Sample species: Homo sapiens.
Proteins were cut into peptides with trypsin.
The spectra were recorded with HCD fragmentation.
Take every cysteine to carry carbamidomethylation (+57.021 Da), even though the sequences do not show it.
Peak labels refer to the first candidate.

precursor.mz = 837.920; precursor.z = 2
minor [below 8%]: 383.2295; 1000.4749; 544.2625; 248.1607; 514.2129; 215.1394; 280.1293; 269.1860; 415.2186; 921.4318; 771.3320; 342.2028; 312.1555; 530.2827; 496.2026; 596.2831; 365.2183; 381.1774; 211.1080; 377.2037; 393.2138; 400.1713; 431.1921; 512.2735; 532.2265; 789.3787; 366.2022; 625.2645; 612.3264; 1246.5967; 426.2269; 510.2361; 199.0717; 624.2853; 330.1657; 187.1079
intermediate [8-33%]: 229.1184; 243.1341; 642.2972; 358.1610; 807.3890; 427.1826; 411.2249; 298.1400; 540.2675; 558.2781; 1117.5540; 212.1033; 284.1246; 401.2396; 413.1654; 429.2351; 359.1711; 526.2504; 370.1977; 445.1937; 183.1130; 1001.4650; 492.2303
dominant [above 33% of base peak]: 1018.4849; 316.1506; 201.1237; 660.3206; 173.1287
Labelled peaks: 248.1607 is y2+, 377.2037 is y3+, 492.2303 is y4+, 660.3206 is y6+, 807.3890 is y7+, 921.4318 is y8+, 1018.4849 is y9+, 1117.5540 is y10+, 1246.5967 is y11+, 201.1237 is b2+, 316.1506 is b3+, 429.2351 is b4+, 558.2781 is b5+, 789.3787 is y7-H2O+, 1000.4749 is y9-H2O+, 1001.4650 is y9-NH3+, 183.1130 is b2-H2O+, 298.1400 is b3-H2O+, 411.2249 is b4-H2O+, 540.2675 is b5-H2O+, 173.1287 is a2+, 401.2396 is a4+, 530.2827 is a5+, 212.1033 is int. PN, 215.1394 is int. IQ[Deamidated]-CO, 229.1184 is int. LD, 243.1341 is int. IQ[Deamidated], 284.1246 is int. PAD, 342.2028 is int. LDI, 358.1610 is int. DIQ[Deamidated], 359.1711 is int. PNF, 413.1654 is int. PADE, 431.1921 is int. FPAD, 514.2129 is int. PADET
Peptide call: SLDIQ[Deamidated]VPNFPADETK
Match confidence: 0.90
Other possibilities: none
Chemical formula: C74H115N17O27
Theoretical neutral mass: 1673.8148 Da
Backbone bonds with an ion: 11 of 14
Observed mass: 1673.825 Da
Order not shown by the fragments: S1-L2, P10-A11, T14-K15